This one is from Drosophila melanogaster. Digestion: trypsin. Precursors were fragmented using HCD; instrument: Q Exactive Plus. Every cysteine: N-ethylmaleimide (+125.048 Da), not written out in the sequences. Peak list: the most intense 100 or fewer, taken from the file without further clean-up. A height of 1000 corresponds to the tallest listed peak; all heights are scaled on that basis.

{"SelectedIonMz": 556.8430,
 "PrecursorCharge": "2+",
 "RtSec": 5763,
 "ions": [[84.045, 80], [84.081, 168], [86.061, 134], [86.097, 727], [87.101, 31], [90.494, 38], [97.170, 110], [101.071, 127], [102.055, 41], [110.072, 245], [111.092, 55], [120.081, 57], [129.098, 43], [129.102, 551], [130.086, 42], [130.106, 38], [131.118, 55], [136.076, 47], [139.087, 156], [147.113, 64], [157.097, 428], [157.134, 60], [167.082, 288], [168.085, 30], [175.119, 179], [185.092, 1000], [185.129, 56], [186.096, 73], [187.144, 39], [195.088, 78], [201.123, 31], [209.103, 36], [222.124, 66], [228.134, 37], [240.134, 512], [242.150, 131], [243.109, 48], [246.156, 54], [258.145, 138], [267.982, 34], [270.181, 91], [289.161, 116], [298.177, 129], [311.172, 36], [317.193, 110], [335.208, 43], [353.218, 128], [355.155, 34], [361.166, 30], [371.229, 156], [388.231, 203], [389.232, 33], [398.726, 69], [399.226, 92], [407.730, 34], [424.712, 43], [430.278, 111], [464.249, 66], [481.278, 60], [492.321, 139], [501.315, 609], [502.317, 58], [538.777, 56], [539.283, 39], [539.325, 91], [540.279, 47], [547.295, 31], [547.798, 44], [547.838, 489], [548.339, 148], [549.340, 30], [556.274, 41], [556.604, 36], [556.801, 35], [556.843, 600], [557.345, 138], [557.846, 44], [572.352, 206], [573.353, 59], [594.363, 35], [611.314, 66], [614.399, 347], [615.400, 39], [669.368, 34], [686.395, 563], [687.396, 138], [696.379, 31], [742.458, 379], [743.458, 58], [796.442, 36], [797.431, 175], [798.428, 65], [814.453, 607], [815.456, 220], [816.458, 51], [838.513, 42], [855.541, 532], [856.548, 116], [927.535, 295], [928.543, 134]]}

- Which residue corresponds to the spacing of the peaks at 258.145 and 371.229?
  Gap 113.084: leucine or isoleucine (L/I), residue mass 113.084.

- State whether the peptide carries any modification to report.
  No modification to report.

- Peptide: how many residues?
  10 residues long.

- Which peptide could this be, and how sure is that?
  EKLQLALAAR
Confidence: 0.99
Other possibilities: none

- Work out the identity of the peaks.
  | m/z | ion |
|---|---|
| 84.045 | immonium E-H2O |
| 84.081 | immonium K-NH3 |
| 86.097 | immonium L/I |
| 87.101 | immonium L/I M+1 |
| 101.071 | immonium Q |
| 102.055 | a1 |
| 175.119 | y1 |
| 240.134 | b2-H2O |
| 246.156 | y2 |
| 258.145 | b2 |
| 298.177 | b5-NH3++ |
| 317.193 | y3 |
| 353.218 | b3-H2O |
| 371.229 | b3 |
| 430.278 | y4 |
| 481.278 | b4-H2O |
| 492.321 | y9++ |
| 501.315 | y5 |
| 502.317 | y5 M+1 |
| 547.838 | precursor-H2O++ |
| 548.339 | precursor-H2O++ M+1 |
| 556.843 | precursor++ |
| 557.345 | precursor++ M+1 |
| 557.846 | precursor++ M+2 |
| 594.363 | b5-H2O |
| 614.399 | y6 |
| 615.400 | y6 M+1 |
| 742.458 | y7 |
| 743.458 | y7 M+1 |
| 838.513 | y8-NH3 |
| 855.541 | y8 |
| 856.548 | y8 M+1 |